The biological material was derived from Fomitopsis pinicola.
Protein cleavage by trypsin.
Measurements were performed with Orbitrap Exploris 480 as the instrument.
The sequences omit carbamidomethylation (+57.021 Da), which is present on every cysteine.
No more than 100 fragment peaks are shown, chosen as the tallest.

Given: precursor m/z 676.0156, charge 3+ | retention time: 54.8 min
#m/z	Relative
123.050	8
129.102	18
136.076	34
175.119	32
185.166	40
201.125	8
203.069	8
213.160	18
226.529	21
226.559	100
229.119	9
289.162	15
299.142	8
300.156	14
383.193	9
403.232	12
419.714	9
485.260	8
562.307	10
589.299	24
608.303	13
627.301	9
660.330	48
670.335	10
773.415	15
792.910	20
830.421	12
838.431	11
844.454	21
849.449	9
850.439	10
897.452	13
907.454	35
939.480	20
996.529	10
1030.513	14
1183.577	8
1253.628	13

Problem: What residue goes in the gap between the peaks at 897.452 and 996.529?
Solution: The peaks are 99.077 apart, matching valine (V) with residue mass 99.068.

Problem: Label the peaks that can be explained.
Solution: 175.119 y_1, 185.166 a_2, 201.125 int(DI-CO), 213.160 b_2, 229.119 int(DI), 300.156 int(ADI), 403.232 y_3, 589.299 y_5, 660.330 y_6, 670.335 precursor-NH3³⁺, 773.415 y_7, 792.910 y_15²⁺, 844.454 y_8, 897.452 b_8, 907.454 y_17²⁺, 996.529 b_9, 1030.513 y_10, 1253.628 b_12

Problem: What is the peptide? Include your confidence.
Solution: VLNDGRQNVGEAIAADIDR (almost certain, 99%)

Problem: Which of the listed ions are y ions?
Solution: y1, y3, y5, y6, y7, y8, y10, y15 and y17.

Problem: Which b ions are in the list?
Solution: b2, b8, b9 and b12.

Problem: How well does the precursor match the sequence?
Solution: Calculated m/z 676.0153 implies an error of +0.5 ppm.